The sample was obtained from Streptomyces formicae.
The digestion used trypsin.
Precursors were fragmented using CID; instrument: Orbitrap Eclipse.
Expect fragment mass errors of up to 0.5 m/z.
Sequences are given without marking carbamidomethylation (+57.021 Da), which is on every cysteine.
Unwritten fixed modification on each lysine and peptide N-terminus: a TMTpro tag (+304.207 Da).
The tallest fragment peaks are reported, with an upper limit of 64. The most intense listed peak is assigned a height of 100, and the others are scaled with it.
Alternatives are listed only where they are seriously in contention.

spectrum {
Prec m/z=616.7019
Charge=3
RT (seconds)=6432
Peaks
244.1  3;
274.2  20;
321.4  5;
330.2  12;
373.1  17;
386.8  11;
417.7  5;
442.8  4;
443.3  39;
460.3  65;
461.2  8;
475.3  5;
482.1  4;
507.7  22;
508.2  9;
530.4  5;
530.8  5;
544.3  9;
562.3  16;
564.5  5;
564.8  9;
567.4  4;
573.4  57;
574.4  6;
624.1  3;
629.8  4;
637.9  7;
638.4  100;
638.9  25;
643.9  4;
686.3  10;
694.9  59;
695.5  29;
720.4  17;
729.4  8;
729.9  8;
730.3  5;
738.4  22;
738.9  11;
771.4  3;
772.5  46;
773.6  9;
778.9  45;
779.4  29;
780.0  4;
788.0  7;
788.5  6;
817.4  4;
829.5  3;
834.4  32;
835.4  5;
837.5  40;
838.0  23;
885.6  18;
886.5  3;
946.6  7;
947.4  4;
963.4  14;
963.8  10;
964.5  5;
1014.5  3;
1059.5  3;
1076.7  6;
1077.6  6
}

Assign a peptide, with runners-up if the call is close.
AVSPLIENFLSVVR, 99%

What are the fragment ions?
{"274.2": "y2", "373.1": "y3", "460.3": "y4", "573.4": "y5", "720.4": "y6", "834.4": "y7", "417.7": "y7 2+", "963.4": "y8", "1076.7": "y9", "643.9": "y11 2+", "475.3": "b2", "562.3": "b3", "330.2": "b4 2+", "772.5": "b5", "386.8": "b5 2+", "885.6": "b6", "1014.5": "b7", "507.7": "b7 2+", "564.8": "b8 2+", "638.4": "b9 2+", "694.9": "b10 2+", "738.4": "b11 2+", "788.0": "b12 2+", "837.5": "b13 2+", "544.3": "b3-H2O", "729.4": "b11-H2O 2+", "778.9": "b12-H2O 2+", "443.3": "b6 2+ or y4-NH3", "686.3": "b10-H2O 2+ or b10-NH3 2+", "461.2": "y4 isotope", "574.4": "y5 isotope", "773.6": "b5 isotope", "835.4": "y7 isotope", "886.5": "b6 isotope"}

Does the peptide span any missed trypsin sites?
No.

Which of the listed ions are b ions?
b2, b3, b4, b5, b6, b7, b8, b9, b10, b11, b12 and b13.

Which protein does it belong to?
Small ribosomal subunit protein bS6 (rpsF, A0ABY3WY54), residues 18 to 31.